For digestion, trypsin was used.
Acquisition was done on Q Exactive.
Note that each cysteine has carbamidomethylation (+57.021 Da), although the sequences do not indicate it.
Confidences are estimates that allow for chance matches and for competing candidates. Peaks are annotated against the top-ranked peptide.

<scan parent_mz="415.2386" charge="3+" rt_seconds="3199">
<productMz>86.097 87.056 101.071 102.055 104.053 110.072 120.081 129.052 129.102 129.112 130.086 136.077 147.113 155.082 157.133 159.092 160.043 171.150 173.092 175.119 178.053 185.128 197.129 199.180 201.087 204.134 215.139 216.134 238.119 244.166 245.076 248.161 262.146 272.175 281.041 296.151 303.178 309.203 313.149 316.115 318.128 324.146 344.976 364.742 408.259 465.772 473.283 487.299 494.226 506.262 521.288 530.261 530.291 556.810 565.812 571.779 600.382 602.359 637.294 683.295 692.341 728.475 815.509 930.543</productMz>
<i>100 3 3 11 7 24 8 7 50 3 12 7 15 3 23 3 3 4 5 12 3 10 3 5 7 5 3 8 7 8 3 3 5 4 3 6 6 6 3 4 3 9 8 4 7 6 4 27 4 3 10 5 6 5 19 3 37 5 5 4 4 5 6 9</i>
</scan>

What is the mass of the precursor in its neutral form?
That works out to 1242.694 Da: (m/z − 1.00728) × 3.

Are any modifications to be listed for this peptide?
Modifications to report: none.

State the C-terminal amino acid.
It is arginine (R).

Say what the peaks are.
175.119,y(1)
303.178,y(2)
487.299,y(4)
600.382,y(5)
728.475,y(6)
364.742,y(6)^2
815.509,y(7)
408.259,y(7)^2
930.543,y(8)
465.772,y(8)^2
530.291,y(9)^2
565.812,y(10)^2
185.128,b(2)
521.288,y(9)-H2O^2
556.810,y(10)-H2O^2
157.133,a(2)
173.092,internal-AE-CO
201.087,internal-AE
216.134,internal-SK
245.076,internal-ED
316.115,internal-AED
86.097,L/I immonium
101.071,Q immonium
102.055,E immonium
129.112,R immonium

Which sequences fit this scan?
{"LAEDSKLALQR": "99%"}

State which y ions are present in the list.
y1, y2, y4, y5, y6, y7, y8, y9 and y10.

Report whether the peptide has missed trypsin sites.
1, after K6.